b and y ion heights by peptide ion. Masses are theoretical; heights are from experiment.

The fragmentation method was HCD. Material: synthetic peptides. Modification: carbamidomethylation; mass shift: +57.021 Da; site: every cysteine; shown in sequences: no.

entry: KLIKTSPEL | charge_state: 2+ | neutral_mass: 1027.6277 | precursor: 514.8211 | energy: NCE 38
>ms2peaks
#1 132.102,50 (y1)
#2 242.186,36 (b2)
#3 261.145,7 (y2)
#4 355.270,34 (b3)
#5 358.197,100 (y3)
#6 384.753,5 (b7++)
#7 445.229,25 (y4)
#8 449.274,7 (b8++)
#9 483.365,11 (b4)
#10 546.277,5 (y5)
#11 584.413,5 (b5)
#12 671.445,20 (b6)
#13 674.372,34 (y6)
#14 787.456,36 (y7)
#15 897.540,14 (b8)
#16 900.540,11 (y8)

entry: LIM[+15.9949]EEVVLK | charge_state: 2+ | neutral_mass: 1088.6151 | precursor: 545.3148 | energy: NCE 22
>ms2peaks
#1 147.113,7 (y1)
#2 227.175,43 (b2)
#3 260.197,6 (y2)
#4 359.265,5 (y3)
#5 374.211,11 (b3)
#6 432.231,31 (y7++)
#7 458.334,3 (y4)
#8 488.773,27 (y8++)
#9 587.376,5 (y5)
#10 632.296,2 (b5)
#11 716.419,18 (y6)
#12 731.364,4 (b6)
#13 830.433,5 (b7)
#14 863.454,100 (y7)
#15 943.517,3 (b8)
#16 976.538,4 (y8)

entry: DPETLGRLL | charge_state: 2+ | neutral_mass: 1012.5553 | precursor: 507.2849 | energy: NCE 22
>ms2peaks
#1 132.102,52 (y1)
#2 213.087,29 (b2)
#3 245.186,20 (y2)
#4 342.130,47 (b3)
#5 385.196,10 (b7++)
#6 441.738,26 (b8++)
#7 443.177,39 (b4)
#8 449.771,36 (y8++)
#9 458.309,100 (y4)
#10 556.261,16 (b5)
#11 571.393,57 (y5)
#12 672.440,71 (y6)
#13 769.384,11 (b7)
#14 801.483,37 (y7)
#15 882.468,17 (b8)